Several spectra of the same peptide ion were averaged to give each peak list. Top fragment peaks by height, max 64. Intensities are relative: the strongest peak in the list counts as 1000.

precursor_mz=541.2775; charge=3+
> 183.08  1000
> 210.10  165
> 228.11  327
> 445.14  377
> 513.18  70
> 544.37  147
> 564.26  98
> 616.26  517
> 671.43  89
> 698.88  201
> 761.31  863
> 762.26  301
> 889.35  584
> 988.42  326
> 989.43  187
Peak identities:
761.31 → y7
889.35 → y8
445.14 → y8++
988.42 → y9
544.37 → y10++
228.11 → b2
513.18 → y5-H2O
210.10 → b2-H2O
616.26 → b6-H2O
564.26 → y11-NH3++ or y11-H2O++
762.26 → y7 isotope
989.43 → y9 isotope
Call: QVSYGVVKDDNGNVK
Assignment confidence: highly likely, 90%
Other contenders: none
Modified residues: none
Elemental formula: C69H112N20O25
Calculated mass: 1620.8107 Da
Intensity explained: 75%

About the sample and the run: The sample was obtained from Zea mays. Acquired with HCD fragmentation. Fragment masses are of low resolution, good to about 0.5 m/z.